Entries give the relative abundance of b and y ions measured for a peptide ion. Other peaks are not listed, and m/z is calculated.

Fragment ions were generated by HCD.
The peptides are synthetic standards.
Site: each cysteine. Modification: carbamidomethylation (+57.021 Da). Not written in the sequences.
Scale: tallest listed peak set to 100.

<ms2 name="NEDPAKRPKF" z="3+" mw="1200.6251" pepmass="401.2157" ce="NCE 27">
<Mz>166.086 244.093 359.120 373.737 391.234 422.264 479.777 544.298 547.335 675.430 746.467 843.520</Mz>
<I>7 8 3 3 6 100 48 30 6 7 7 4</I>
<assignment>"y1" "b2" "b3" "y6++" "y3" "y7++" "y8++" "y9++" "y4" "y5" "y6" "y7"</assignment>
</ms2>

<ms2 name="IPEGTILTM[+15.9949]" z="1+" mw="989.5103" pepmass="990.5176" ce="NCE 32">
<Mz>166.053 211.144 267.101 340.187 380.185 397.208 493.269 498.256 594.317 611.340 724.424 825.472 877.434</Mz>
<I>15 13 39 10 18 9 7 86 2 100 28 9 23</I>
<assignment>"y1" "b2" "y2" "b3" "y3" "b4" "y4" "b5" "y5" "b6" "b7" "b8" "y8"</assignment>
</ms2>

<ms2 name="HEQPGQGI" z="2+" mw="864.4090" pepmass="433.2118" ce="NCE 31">
<Mz>132.102 189.123 246.614 267.109 275.124 317.182 367.664 374.203 395.167 471.256 549.242 677.300 734.322</Mz>
<I>39 49 8 47 15 4 11 5 100 10 40 21 18</I>
<assignment>"y1" "y2" "b4++" "b2" "b5++" "y3" "b7++" "y4" "b3" "y5" "b5" "b6" "b7"</assignment>
</ms2>